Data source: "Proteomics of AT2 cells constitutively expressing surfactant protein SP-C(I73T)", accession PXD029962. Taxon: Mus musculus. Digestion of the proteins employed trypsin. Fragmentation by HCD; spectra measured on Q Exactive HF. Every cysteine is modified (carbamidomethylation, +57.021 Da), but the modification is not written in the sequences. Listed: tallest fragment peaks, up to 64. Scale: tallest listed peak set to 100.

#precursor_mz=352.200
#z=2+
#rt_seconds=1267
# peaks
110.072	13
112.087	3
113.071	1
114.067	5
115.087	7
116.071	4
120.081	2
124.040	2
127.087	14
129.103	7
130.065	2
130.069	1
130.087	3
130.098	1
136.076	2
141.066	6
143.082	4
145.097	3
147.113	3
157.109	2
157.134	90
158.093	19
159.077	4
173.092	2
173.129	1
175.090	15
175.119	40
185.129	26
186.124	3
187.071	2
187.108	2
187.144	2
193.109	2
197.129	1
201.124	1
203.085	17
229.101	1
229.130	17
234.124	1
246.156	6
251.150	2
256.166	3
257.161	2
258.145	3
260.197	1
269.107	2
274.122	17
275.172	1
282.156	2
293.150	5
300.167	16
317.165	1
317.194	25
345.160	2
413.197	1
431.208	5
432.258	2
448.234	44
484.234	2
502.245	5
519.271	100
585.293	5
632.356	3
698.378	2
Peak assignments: 175.12 y1; 246.16 y2; 317.19 y3; 448.23 y4; 519.27 y5; 632.36 y6; 185.13 b2; 256.17 b3; 157.11 y1-H2O; 158.09 y1-NH3; 229.13 y2-NH3; 300.17 y3-NH3; 431.21 y4-NH3; 502.25 y5-NH3; 157.13 a2; 115.09 AA-CO internal; 143.08 AA internal; 175.09 AM-CO internal; 203.09 AM internal; 274.12 AMA internal; 345.16 AMAA internal; 112.09 imm. R-NH3
ID: ALAMAAR
Confidence: confident, 99%
Could also be: -
Modified residues: none; Calculated monoisotopic mass: 702.3847 Da; From protein: Myosin-14 (Myh14, Q6URW6); Location: 1634-1640; Residues the ladder does not order: none